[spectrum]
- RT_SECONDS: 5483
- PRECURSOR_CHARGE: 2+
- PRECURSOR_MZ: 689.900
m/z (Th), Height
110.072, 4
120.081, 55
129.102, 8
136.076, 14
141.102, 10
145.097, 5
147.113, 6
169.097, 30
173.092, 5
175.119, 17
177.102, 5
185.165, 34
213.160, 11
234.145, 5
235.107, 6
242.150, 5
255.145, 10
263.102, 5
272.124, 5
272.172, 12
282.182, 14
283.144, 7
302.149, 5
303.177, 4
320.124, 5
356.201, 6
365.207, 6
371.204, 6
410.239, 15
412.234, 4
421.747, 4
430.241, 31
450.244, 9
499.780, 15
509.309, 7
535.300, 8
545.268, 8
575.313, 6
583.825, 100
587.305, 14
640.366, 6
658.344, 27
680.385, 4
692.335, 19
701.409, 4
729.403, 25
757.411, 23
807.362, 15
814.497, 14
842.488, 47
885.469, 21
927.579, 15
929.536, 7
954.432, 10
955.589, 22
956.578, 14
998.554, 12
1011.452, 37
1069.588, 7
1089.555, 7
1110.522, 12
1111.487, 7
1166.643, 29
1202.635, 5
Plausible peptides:
- VIPALQVAHFQR	0.99
Modifications: none | Backbone bonds with an ion: 11 of 11 | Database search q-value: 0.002 | Specificity: one end was not made by the enzyme | Order taken from the database: none
Fragment ions: 110.072 -> immonium H, 120.081 -> immonium F, 141.102 -> int PA-CO, 169.097 -> int PA, 175.119 -> y1, 185.165 -> a2, 213.160 -> b2, 242.150 -> int LQ, 282.182 -> int IPA, 303.177 -> y2, 410.239 -> int PALQ, 450.244 -> y3, 499.780 -> y8++, 509.309 -> int PALQV, 535.300 -> y9++, 575.313 -> y10-NH3++, 583.825 -> y10++, 587.305 -> y4, 640.366 -> y11++, 658.344 -> y5, 757.411 -> y6, 885.469 -> y7, 998.554 -> y8, 1069.588 -> y9, 1166.643 -> y10

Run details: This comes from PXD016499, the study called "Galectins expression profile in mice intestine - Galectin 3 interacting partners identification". The sample material stems from Mus musculus. The sample: strain: C57BL/6; material: jejunum enterocytes. The protein sample was treated with trypsin for digestion. Fragmentation was carried out by HCD.